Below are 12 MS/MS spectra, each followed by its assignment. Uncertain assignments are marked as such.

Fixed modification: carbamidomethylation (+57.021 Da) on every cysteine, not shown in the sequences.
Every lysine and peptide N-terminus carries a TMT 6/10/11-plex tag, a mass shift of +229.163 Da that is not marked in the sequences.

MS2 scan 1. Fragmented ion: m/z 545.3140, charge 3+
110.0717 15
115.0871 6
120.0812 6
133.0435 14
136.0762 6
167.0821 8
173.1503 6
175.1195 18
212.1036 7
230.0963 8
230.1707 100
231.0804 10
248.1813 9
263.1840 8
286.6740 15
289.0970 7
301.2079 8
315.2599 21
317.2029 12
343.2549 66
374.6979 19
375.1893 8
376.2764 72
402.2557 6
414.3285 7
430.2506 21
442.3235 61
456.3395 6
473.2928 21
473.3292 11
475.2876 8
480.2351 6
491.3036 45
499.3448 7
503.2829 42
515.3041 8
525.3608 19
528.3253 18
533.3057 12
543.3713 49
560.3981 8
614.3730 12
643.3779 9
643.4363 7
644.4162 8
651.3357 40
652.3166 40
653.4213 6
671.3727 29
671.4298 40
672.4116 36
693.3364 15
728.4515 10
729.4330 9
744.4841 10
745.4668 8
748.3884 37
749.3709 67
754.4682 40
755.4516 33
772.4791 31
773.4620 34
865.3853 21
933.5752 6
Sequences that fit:
1. LVTQ(+0.98)TIPCN(+0.98)K (fairly high, 85%)
2. LVTQTIPCN(+0.98)K via the M+1 peak (very low, 10%)
Calculated mass: 1632.9162 Da; Matched intensity: 51%; Observed mass: 1632.920 Da
Peaks accounted for (top candidate): 230.17 [cleaved tag], 376.28 [y1+], 343.25 [b1+], 442.32 [b2+], 543.37 [b3+], 491.30 [y2+], 651.34 [y3+], 748.39 [y4+], 672.41 [b4+], 773.46 [b5+], 755.45 [b5-H2O+], 315.26 [a1+], 473.29 [y2-H2O+], 374.70 [y4++], 525.36 [b3-H2O+], 133.04 [C(cam) immonium], 745.47 [a5+], 644.42 [a4+], 414.33 [a2+]

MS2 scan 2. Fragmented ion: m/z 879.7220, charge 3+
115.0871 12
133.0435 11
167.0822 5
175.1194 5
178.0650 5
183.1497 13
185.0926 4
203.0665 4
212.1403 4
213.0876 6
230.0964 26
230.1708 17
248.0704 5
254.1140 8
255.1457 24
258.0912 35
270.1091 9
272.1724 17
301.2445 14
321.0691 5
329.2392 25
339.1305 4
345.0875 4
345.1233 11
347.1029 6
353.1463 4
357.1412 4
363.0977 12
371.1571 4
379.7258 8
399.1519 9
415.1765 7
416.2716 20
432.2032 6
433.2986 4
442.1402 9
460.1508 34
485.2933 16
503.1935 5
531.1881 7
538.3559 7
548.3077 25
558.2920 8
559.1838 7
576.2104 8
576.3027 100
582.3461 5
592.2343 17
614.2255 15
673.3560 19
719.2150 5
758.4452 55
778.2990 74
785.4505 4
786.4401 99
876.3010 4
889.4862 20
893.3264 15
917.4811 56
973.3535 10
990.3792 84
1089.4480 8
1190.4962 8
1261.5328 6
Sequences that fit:
1. VSCPIMPCSN(+0.98)ATVPDGECCPR (high, 98%)
Calculated mass: 2636.1364 Da; Matched intensity: 87%; Observed mass: 2636.144 Da
Peaks accounted for: 576.30 [b3+], 786.44 [b5+], 990.38 [y8+], 778.30 [y6+], 917.48 [b6+], 758.45 [a5+], 258.09 [internal CP], 460.15 [internal PCSN(+0.98)], 230.10 [internal CP-CO], 548.31 [a3+], 329.24 [b1+], 255.15 [y2-NH3+], 889.49 [a6+], 416.27 [b2+], 673.36 [b4+], 272.17 [y2+], 592.23 [y4+], 230.17 [cleaved tag], 893.33 [y7+], 301.24 [a1+], 363.10 [internal CSN(+0.98)], 133.04 [C(cam) immonium], 345.12 [internal SCP], 973.35 [y8-NH3+], 270.11 [internal PDG], 399.15 [internal PDGE], 558.29 [b3-H2O+], 1089.45 [y9+], 1190.50 [y10+], 415.18 [y3-NH3+], 531.19 [internal PCSN(+0.98)A], 559.18 [internal PDGEC], 432.20 [y3+], 213.09 [internal PD], 1261.53 [y11+], 347.10 [internal GEC], 175.12 [y1+], 321.07 [internal CC], 248.07 [internal SC], 719.22 [internal PDGECC], 345.09 [internal CSN(+0.98)-H2O], 203.07 [internal SN(+0.98)], 185.09 [internal PD-CO], 876.30 [y7-NH3+]

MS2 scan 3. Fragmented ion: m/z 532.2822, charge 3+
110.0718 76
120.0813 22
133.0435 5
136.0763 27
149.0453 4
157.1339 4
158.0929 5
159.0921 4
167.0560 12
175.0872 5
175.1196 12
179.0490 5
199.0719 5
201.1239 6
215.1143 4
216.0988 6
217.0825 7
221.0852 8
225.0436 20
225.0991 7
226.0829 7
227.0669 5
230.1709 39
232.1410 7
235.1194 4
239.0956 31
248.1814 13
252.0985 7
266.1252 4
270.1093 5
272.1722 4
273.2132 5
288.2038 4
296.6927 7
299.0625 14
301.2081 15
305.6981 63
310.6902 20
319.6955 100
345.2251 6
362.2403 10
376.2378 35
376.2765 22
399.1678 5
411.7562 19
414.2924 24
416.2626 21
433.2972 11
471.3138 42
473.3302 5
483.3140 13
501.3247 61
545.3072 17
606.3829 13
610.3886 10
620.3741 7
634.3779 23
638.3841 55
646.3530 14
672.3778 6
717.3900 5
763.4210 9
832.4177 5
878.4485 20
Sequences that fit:
1. ALGYEN(+0.98)ATQ(+0.98)ALGR (high, 99%)
Calculated mass: 1593.8201 Da; Matched intensity: 29%; Observed mass: 1593.825 Da
Peaks accounted for: 471.31 [b3+], 230.17 [cleaved tag], 136.08 [Y immonium], 414.29 [b2+], 634.38 [b4+], 416.26 [y4+], 878.45 [b6+], 545.31 [y5+], 301.21 [b1+], 646.35 [y6+], 606.38 [a4+], 175.12 [y1+], 763.42 [b5+], 232.14 [y2+], 345.23 [y3+], 273.21 [a1+], 717.39 [y7+], 158.09 [y1-NH3+], 832.42 [y8+], 215.11 [y2-NH3+]

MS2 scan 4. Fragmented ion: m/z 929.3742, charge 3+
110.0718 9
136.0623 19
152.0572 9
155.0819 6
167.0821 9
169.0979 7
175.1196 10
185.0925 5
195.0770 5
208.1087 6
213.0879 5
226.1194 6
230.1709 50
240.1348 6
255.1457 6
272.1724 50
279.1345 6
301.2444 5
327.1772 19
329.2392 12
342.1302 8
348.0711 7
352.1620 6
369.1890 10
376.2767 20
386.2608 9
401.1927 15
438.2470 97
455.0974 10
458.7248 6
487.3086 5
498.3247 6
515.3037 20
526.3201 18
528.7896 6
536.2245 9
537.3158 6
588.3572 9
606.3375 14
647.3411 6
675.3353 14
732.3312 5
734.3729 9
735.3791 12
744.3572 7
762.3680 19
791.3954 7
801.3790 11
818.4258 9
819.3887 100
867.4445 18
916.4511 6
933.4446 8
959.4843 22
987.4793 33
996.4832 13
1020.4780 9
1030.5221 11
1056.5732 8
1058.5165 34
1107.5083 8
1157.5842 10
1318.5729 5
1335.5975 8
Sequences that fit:
1. VGECSGPAAVNNSSDT(+79.97)ES(+79.97)VPS(+79.97)PR (very low, 30%)
2. VGECSGPAAVNNSS(+79.97)DTES(+79.97)VPS(+79.97)PR (very low, 20%)
3. VGECSGPAAVNNS(+79.97)SDTES(+79.97)VPS(+79.97)PR (very low, 15%)
4. VGECSGPAAVNNSS(+79.97)DT(+79.97)ESVPS(+79.97)PR (very low, 10%)
5. other (very low, 25%)
Observed mass: 2785.101 Da
Peaks accounted for (top candidate): 819.39 [b6+], 438.25 [y4-H3PO4+], 272.17 [y2+], 230.17 [cleaved tag], 1058.52 [b9+], 987.48 [b8+], 959.48 [a8+], 515.30 [b3+], 762.37 [b5+], 675.34 [b4+], 329.24 [b1+], 801.38 [b6-H2O+], 1030.52 [a9+], 1157.58 [b10+], 175.12 [y1+], 734.37 [a5+], 386.26 [b2+], 536.22 [y4+], 169.10 [internal PA], 744.36 [b5-H2O+], 791.40 [a6+], 240.13 [internal PAA], 647.34 [a4+], 537.32 [y5-H3PO4+], 255.15 [y2-NH3+], 155.08 [internal GP], 226.12 [internal GPA], 301.24 [a1+], 487.31 [a3+]

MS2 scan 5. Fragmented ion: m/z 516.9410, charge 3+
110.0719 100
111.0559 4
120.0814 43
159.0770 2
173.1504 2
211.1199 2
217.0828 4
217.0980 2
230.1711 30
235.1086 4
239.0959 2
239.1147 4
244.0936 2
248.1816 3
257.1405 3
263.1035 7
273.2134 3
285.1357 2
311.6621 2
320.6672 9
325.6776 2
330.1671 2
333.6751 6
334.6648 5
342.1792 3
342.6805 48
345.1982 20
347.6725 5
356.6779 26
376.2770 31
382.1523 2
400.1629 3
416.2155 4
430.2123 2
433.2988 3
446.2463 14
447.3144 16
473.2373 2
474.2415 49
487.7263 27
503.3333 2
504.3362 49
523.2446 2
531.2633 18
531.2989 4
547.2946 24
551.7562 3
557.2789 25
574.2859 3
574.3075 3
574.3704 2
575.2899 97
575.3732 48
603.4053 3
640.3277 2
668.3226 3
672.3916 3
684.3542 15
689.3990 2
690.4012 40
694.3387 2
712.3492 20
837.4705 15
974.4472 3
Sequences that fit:
1. N(+0.98)ETHFDAGAK (high, 99%)
Calculated mass: 1547.7986 Da; Matched intensity: 83%; Observed mass: 1547.801 Da
Peaks accounted for: 110.07 [H immonium], 575.29 [b3+], 474.24 [b2+], 504.34 [y3+], 575.37 [y4+], 120.08 [F immonium], 690.40 [y5+], 376.28 [y1+], 230.17 [cleaved tag], 487.73 [b6++], 356.68 [b4++], 557.28 [b3-H2O+], 547.29 [a3+], 712.35 [b4+], 345.20 [b1+], 447.31 [y2+], 837.47 [y6+], 684.35 [a4+], 446.25 [a2+], 263.10 [internal FD], 347.67 [b4-H2O++], 235.11 [internal FD-CO], 239.11 [internal TH], 974.45 [b6+], 400.16 [internal HFD], 672.39 [y5-H2O+], 257.14 [internal HF-CO], 551.76 [b8++], 694.34 [b4-H2O+], 211.12 [internal TH-CO], 523.24 [b7++], 285.14 [internal HF], 430.21 [b5++], 244.09 [internal DAG]

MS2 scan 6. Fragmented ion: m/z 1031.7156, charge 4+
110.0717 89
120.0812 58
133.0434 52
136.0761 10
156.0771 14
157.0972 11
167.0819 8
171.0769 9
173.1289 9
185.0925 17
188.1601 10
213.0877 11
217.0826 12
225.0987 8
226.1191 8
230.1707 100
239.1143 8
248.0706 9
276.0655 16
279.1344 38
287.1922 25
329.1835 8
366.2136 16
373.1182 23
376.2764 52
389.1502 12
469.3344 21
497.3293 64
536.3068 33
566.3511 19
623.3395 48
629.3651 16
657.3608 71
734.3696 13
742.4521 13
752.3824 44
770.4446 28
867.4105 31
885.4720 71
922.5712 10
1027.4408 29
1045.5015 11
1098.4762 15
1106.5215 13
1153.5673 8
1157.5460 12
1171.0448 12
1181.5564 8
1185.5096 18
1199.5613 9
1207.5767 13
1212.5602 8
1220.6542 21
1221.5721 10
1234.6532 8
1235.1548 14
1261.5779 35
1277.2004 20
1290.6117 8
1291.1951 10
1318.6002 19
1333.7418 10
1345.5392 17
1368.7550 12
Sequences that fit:
1. GPLCIDCTDGFFSLQRN(+0.98)ETHSICSACDESCK (medium, 75%)
2. GPLCIDCTDGFFSLQ(+0.98)RNETHSICSACDESCK (very low, 10%)
Observed mass: 4122.833 Da
Peaks accounted for (top candidate): 230.17 [cleaved tag], 110.07 [H immonium], 885.47 [b6+], 657.36 [b4+], 497.33 [b3+], 120.08 [F immonium], 133.04 [C(cam) immonium], 376.28 [y1+], 623.34 [y3+], 752.38 [y4+], 1261.58 [b9+], 536.31 [y2+], 867.41 [y5+], 1027.44 [y6+], 770.44 [b5+], 287.19 [b1+], 469.33 [a3+], 1318.60 [b10+], 1185.51 [y8+], 1345.54 [y9+], 629.37 [a4+], 276.07 [internal DC], 1098.48 [y7+], 734.37 [y4-H2O+], 1106.52 [b17++], 742.45 [a5+], 217.08 [internal TD], 1171.04 [b18++], 389.15 [internal CID], 1045.50 [b7+], 1221.57 [b19++], 248.07 [internal CS], 239.11 [internal TH], 1212.56 [b19-H2O++], 225.10 [internal HS], 1290.61 [a10+], 329.18 [internal SLQ]

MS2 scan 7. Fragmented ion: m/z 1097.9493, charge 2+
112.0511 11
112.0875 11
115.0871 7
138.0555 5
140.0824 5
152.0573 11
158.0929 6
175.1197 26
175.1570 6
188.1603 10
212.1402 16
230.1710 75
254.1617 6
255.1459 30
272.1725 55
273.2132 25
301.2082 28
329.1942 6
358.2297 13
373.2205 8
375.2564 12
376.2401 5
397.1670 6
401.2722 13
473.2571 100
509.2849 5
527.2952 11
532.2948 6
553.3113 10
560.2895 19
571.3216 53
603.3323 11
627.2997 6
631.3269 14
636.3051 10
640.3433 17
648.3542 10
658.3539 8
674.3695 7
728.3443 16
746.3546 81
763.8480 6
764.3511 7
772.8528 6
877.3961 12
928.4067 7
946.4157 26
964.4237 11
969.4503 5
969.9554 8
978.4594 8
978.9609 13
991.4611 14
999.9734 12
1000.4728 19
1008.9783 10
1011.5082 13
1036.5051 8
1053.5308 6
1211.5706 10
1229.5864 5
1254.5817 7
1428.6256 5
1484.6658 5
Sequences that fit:
1. AGDSADMS(+79.97)PCRS(+79.97)PTTPR (high, 98%)
Calculated mass: 2193.8788 Da; Matched intensity: 65%; Observed mass: 2193.884 Da
Peaks accounted for: 473.26 [b3+], 746.35 [b6+], 230.17 [cleaved tag], 272.17 [y2+], 571.32 [y5+], 255.15 [y2-NH3+], 301.21 [b1+], 175.12 [y1+], 946.42 [b8-H3PO4+], 273.21 [a1+], 560.29 [b4+], 640.34 [y6-H3PO4+], 728.34 [b6-H2O+], 631.33 [b5+], 358.23 [b2+], 877.40 [b7+], 603.33 [a5+], 112.09 [R-NH3 immonium], 553.31 [y5-H2O+], 373.22 [y3+], 254.16 [y2-H2O+], 1053.53 [y9-H3PO4+], 532.29 [a4+], 158.09 [y1-NH3+]

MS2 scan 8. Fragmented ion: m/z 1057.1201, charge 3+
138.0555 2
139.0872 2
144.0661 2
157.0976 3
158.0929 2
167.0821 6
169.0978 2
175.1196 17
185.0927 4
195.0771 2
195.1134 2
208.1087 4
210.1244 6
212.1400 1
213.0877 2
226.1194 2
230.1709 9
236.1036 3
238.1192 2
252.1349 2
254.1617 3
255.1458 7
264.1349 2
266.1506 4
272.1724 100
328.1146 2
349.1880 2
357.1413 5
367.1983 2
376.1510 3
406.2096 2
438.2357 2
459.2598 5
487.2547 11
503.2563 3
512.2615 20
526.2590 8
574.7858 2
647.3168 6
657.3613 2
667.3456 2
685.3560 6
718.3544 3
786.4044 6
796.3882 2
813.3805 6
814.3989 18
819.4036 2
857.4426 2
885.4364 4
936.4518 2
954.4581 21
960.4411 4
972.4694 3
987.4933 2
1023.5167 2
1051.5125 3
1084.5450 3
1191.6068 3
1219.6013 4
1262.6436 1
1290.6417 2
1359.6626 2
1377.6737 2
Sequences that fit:
1. PCPTEAS(+79.97)PPAASPSGDSS(+79.97)PPATAPYDPR (low, 55%)
2. PCPTEAS(+79.97)PPAASPSGDS(+79.97)SPPATAPYDPR (very low, 20%)
3. PCPTEAS(+79.97)PPAASPS(+79.97)GDSSPPATAPYDPR (very low, 15%)
4. PCPTEAS(+79.97)PPAAS(+79.97)PSGDSSPPATAPYDPR (very low, 10%)
Observed mass: 3168.338 Da
Peaks accounted for (top candidate): 272.17 [y2+], 954.46 [b7-H3PO4+], 814.40 [b5+], 175.12 [y1+], 487.25 [b2+], 230.17 [cleaved tag], 255.15 [y2-NH3+], 647.32 [y5+], 685.36 [b4+], 786.40 [a5+], 167.08 [internal SP-H2O], 357.14 [internal PSGD], 459.26 [a2+], 885.44 [b6+], 185.09 [internal SP], 1219.60 [b10-H3PO4+], 266.15 [internal PPA], 1051.51 [b8-H3PO4+], 1084.55 [y10+], 254.16 [y2-H2O+], 157.10 [internal SP-CO], 718.35 [y6+], 376.15 [internal PYD], 195.11 [internal PP], 657.36 [a4+], 438.24 [internal PPATA], 1290.64 [b11-H3PO4+], 169.10 [internal PA], 158.09 [y1-NH3+], 987.49 [y9+], 1377.67 [b12-H3PO4+], 667.35 [b4-H2O+], 213.09 [internal DP], 367.20 [internal PPAT], 796.39 [b5-H2O+], 819.40 [y7+], 857.44 [a6+]

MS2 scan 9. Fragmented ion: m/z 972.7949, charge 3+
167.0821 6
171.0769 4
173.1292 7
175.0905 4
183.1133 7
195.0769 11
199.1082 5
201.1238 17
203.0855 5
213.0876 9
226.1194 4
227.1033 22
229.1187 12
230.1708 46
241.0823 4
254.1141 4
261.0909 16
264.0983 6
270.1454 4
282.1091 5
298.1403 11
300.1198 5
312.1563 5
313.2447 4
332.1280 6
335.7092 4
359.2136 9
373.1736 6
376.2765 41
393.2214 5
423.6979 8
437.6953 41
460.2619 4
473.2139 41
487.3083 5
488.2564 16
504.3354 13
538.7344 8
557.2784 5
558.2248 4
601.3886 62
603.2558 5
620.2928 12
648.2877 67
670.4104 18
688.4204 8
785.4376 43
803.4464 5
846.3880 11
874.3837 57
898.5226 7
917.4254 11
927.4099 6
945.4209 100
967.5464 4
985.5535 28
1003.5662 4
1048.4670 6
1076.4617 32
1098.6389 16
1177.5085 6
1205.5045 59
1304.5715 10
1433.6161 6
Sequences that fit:
1. EECPEAMEVETSVISIDS(+79.97)PQK (high, 98%)
Calculated mass: 2915.3587 Da; Matched intensity: 80%; Observed mass: 2915.363 Da
Peaks accounted for: 945.42 [b6+], 648.29 [b3+], 601.39 [y3+], 1205.50 [b8+], 874.38 [b5+], 230.17 [cleaved tag], 785.44 [y5-H3PO4+], 376.28 [y1+], 1076.46 [b7+], 985.55 [y7-H3PO4+], 227.10 [internal PE], 670.41 [y4-H3PO4+], 201.12 [internal IS], 261.09 [internal ME], 488.26 [b2+], 1098.64 [y8-H3PO4+], 504.34 [y2+], 229.12 [internal EV], 620.29 [a3+], 917.43 [a6+], 846.39 [a5+], 298.14 [internal PEA], 1304.57 [b9+], 359.21 [b1+], 173.13 [internal IS-CO], 898.52 [y6-H3PO4+], 183.11 [internal IS-H2O], 1177.51 [a8+], 1048.47 [a7+], 332.13 [internal EAM], 927.41 [b6-H2O+], 1433.62 [b10+], 199.11 [internal PE-CO], 203.09 [internal AM], 487.31 [y2-NH3+], 393.22 [y5-H3PO4++], 558.22 [internal PEAME], 226.12 [internal PQ], 335.71 [y4-H3PO4++], 175.09 [internal AM-CO], 460.26 [a2+]

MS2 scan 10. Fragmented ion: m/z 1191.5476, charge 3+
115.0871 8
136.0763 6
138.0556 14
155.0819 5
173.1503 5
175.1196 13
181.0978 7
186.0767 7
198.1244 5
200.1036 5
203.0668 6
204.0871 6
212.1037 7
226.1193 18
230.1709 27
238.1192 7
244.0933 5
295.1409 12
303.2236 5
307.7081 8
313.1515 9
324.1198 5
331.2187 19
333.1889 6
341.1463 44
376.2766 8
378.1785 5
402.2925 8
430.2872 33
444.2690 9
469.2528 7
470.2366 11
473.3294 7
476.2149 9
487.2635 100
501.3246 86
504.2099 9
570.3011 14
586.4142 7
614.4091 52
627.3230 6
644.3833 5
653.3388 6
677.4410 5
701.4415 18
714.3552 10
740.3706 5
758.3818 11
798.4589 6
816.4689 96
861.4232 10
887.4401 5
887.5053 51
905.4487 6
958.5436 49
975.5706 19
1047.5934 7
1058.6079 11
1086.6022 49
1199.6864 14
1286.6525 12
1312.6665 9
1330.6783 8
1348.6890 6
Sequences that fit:
1. TVAISDAAQLPQDYCTT(+79.97)PGGTLFSTT(+79.97)PGGTR (low, 50%)
2. TVAISDAAQLPQDY(+79.97)CTTPGGTLFSTT(+79.97)PGGTR (very low, 25%)
3. TVAISDAAQLPQDYCT(+79.97)TPGGTLFSTT(+79.97)PGGTR (very low, 10%)
4. other (very low, 15%)
Observed mass: 3571.621 Da
Peaks accounted for (top candidate): 487.26 [y5+], 816.47 [b6+], 501.32 [b3+], 614.41 [b4+], 887.51 [b7+], 958.54 [b8+], 1086.60 [b9+], 341.15 [internal PQD], 430.29 [b2+], 230.17 [cleaved tag], 331.22 [b1+], 226.12 [internal PQ], 701.44 [b5+], 1199.69 [b10+], 570.30 [y6-H3PO4+], 175.12 [y1+], 470.24 [y5-NH3+], 758.38 [y8-H3PO4+], 1058.61 [a9+], 504.21 [internal PQDY], 313.15 [internal PGGT], 1330.68 [y14-H3PO4+], 402.29 [a2+], 212.10 [internal PGG], 586.41 [a4+], 473.33 [a3+], 469.25 [y5-H2O+], 905.45 [y9-H3PO4+], 136.08 [Y immonium], 203.07 [internal SD], 333.19 [y3+], 798.46 [b6-H2O+], 244.09 [internal QD], 155.08 [internal PG], 303.22 [a1+], 198.12 [internal PQ-CO], 200.10 [internal AQ]

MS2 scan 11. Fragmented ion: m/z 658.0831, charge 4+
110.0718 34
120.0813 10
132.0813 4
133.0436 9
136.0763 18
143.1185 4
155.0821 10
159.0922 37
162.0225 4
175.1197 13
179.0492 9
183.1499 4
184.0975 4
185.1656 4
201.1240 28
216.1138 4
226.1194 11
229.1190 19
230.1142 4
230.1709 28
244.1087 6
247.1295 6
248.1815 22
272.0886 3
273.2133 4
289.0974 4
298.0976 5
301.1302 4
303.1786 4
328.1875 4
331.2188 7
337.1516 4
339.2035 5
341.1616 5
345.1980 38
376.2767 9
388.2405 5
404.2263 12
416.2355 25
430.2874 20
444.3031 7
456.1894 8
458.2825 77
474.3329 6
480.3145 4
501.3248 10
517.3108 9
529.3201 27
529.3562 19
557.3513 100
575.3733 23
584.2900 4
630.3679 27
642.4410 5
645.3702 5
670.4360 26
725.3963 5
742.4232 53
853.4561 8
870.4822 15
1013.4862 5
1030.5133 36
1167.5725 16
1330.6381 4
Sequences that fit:
1. DLVIPGWN(+0.98)SSYHCQPQITQR (high, 98%)
Calculated mass: 2628.2958 Da; Matched intensity: 70%; Observed mass: 2628.303 Da
Peaks accounted for: 557.35 [b3+], 458.28 [b2+], 742.42 [y6+], 345.20 [b1+], 159.09 [W immonium], 1030.51 [y8+], 110.07 [H immonium], 230.17 [cleaved tag], 670.44 [b4+], 430.29 [a2+], 529.36 [a3+], 136.08 [Y immonium], 1167.57 [y9+], 870.48 [y7+], 175.12 [y1+], 404.23 [y3+], 226.12 [internal QP], 155.08 [internal PG], 517.31 [y4+], 133.04 [C(cam) immonium], 456.19 [internal PGWN(+0.98)], 853.46 [y7-NH3+], 244.11 [internal GW], 725.40 [y6-NH3+], 642.44 [a4+], 298.10 [internal HC], 339.20 [internal PQI], 645.37 [y5+], 1013.49 [y8-NH3+], 341.16 [internal PGW], 1330.64 [y10+], 301.13 [internal YH], 584.29 [y9++], 303.18 [y2+], 230.11 [internal TQ], 289.10 [internal CQ], 216.11 [internal GW-CO]

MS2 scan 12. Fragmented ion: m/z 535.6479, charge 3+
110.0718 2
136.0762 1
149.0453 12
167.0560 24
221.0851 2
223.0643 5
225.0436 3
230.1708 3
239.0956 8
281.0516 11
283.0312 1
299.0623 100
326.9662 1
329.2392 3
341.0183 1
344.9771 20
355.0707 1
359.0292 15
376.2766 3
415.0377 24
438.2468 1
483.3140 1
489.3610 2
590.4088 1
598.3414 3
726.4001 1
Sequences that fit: unknown
Observed mass: 1603.922 Da

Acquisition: Sampled organism(s): Mus musculus. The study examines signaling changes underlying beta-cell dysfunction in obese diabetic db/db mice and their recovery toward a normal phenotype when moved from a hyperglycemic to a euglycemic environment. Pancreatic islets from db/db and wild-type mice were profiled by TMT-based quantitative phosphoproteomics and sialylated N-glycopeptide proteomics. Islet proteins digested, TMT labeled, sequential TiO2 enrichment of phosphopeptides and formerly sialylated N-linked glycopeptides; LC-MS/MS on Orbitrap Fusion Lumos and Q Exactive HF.